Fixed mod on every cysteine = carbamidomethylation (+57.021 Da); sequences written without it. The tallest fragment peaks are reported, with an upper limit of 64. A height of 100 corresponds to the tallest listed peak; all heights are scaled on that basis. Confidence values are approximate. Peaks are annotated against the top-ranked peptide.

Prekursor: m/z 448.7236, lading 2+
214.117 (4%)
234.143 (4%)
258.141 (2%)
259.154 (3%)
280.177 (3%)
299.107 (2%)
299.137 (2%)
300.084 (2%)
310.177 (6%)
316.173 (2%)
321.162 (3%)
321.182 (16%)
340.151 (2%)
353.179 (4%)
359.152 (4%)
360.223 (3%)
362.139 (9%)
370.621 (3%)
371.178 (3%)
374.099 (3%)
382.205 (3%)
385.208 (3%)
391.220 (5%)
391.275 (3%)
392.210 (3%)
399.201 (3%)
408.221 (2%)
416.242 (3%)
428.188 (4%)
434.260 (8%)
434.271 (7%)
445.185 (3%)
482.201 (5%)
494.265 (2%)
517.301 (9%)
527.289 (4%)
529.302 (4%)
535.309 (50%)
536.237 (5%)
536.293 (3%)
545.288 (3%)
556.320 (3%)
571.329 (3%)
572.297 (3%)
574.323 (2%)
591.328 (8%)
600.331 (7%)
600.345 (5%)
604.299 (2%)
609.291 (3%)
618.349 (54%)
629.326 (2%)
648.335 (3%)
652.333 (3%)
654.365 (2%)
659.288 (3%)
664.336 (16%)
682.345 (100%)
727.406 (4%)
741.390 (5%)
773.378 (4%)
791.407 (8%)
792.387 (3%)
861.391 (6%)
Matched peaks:
y2: 234.143
y5-H2O++: 259.154
y3: 321.182
b3: 362.139
y7-H2O++: 382.205
y4-H2O: 416.242
y4: 434.260
y5-H2O: 517.301
y5: 535.309
y6-CH4SO: 618.349
y6-H2O: 664.336
y6: 682.345
Peptide matches:
1. DVM(ox)TISSK	0.99
PTMs: oxidation on M3 | Elemental formula: C36H65N9O15S | Precursor error: +0.6 ppm | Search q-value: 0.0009 | Measured neutral mass: 895.433 Da | Order taken from the database: D1-V2, S7-K8

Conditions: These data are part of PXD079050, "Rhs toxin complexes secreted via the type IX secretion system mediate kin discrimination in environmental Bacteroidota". The sample originates from Chryseobacterium nematophagum. Conditions of this sample: material: culture supernatant (secreted proteins); genotype: wild type; time: overnight culture; extract: TCA precipitation. Digestion enzyme: trypsin. Spectrometer: timsTOF HT.